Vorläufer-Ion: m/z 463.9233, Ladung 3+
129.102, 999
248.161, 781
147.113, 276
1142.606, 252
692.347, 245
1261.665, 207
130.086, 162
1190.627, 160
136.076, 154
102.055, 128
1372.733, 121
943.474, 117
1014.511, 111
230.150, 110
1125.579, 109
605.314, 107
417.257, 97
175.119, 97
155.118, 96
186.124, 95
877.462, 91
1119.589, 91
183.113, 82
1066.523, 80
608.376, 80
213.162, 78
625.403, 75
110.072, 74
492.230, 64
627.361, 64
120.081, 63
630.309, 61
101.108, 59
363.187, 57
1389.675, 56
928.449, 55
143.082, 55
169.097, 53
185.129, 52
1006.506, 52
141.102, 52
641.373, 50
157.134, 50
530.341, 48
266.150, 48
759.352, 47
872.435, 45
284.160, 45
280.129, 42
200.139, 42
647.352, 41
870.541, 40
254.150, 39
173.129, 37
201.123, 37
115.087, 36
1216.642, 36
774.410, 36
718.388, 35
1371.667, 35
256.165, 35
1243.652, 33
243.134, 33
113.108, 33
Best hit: KAALEK(+57.02)SLEDTK
Posterior probability: 90%
PTMs: carbamidomethylation on K6
Elemental formula: C59H104N16O22
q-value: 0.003
Protein: Keratin, type I cytoskeletal 9 (KRT9, P35527)
Location: 391-402
Measured neutral mass: 1388.748 Da
Residues the ladder does not order: none
Assigned peaks:
- a(1), 101.108
- imm. E, 102.055
- int. AA-CO, 115.087
- y(1)-H2O, 129.102
- y(1)-NH3, 130.086
- int. AA, 143.082
- y(1), 147.113
- int. AL-CO, 157.134
- int. SL-CO, 173.129
- b(2)-NH3, 183.113
- int. AL, 185.129
- b(2), 200.139
- int. SL, 201.123
- y(2)-H2O, 230.150
- int. LE, 243.134
- y(2), 248.161
- b(3)-NH3, 254.150
- int. AAL, 256.165
- y(3), 363.187
- y(4), 492.230
- y(5), 605.314
- y(6), 692.347
- y(7), 877.462
- y(8), 1006.506
- y(9), 1119.589
- b(10)-NH3, 1125.579
- b(10), 1142.606
- y(10), 1190.627
- b(11), 1243.652
- y(11), 1261.665

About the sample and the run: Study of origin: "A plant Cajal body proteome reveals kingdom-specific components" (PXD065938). Species sampled: Nicotiana benthamiana. Conditions of this sample: material: leaf; extract: streptavidin-enriched biotinylated proteins; treatment: biotin labelling; method: Q Exactive HF, top7; pooled peak list. The proteins had been digested by trypsin. Fragments with a clear isotope pattern were recalculated as singly charged ions.